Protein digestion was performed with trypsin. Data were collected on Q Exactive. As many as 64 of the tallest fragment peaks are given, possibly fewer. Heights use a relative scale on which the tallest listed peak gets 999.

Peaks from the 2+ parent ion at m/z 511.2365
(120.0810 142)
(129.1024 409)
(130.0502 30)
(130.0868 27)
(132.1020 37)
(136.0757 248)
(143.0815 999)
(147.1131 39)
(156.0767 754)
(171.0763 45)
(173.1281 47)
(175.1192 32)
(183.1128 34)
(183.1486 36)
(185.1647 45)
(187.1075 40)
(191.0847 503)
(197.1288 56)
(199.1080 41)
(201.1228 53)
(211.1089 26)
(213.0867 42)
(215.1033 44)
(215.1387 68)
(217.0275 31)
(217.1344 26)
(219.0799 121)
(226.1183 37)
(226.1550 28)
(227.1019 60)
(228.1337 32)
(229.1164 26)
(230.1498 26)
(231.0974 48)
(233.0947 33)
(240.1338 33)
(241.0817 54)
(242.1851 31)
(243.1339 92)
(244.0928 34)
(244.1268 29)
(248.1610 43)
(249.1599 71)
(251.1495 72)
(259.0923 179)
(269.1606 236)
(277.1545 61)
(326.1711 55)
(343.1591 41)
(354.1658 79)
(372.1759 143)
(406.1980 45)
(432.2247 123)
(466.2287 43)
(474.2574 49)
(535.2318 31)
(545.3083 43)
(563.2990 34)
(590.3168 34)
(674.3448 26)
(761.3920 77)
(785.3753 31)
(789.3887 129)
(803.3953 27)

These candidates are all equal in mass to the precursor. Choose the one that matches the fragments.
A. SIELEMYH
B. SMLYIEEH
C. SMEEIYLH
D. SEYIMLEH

(C)
Matches (b and y ions) = 2 for A, 3 for B, 7 for C and 1 for D.

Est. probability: 99%
Matched peaks: 136.0757 is immonium Y, 156.0767 is y1, 191.0847 is a2, 219.0799 is b2, 251.1495 is y2-18, 269.1606 is y2, 354.1658 is internal EEI-18, 372.1759 is internal EEI, 406.1980 is internal EIY, 432.2247 is y3, 545.3083 is y4, 674.3448 is y5, 785.3753 is y6-18, 803.3953 is y6